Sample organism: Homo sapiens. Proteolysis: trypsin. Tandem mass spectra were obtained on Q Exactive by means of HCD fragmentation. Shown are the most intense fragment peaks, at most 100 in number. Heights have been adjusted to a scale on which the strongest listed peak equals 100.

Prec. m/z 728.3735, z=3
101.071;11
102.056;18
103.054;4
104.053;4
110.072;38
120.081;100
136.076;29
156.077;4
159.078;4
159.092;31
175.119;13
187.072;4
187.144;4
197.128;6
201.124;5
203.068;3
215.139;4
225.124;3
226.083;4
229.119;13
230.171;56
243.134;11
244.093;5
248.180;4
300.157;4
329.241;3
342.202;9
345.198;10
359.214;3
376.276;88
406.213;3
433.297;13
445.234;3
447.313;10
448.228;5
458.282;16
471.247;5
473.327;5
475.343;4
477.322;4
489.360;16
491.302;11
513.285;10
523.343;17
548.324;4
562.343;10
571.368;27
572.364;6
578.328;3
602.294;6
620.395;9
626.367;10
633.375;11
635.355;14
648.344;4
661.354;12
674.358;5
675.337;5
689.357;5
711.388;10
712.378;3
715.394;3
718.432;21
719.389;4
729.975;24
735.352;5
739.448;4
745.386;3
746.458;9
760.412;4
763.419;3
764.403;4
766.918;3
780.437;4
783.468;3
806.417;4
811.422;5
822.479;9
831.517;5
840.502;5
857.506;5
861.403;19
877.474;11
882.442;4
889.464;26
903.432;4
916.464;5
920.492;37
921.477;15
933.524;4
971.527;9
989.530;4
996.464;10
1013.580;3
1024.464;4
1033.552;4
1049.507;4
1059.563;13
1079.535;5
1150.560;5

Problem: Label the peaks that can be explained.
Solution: {"120.081": "imm(F)", "230.171": "cleaved tag", "920.492": "b6+", "159.092": "imm(W)", "571.368": "b3+", "718.432": "b4+", "102.056": "imm(E)", "458.282": "b2+", "175.119": "y1+", "1150.560": "y10+", "448.228": "y3+", "719.389": "y6+", "1049.507": "y9+", "648.344": "y5+", "903.432": "y8-NH3+", "806.417": "y7+", "359.214": "b1+"}

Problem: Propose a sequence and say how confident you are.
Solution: [+229.1629]-EVIFSDITENSATVSWR
Chance of being right: 90%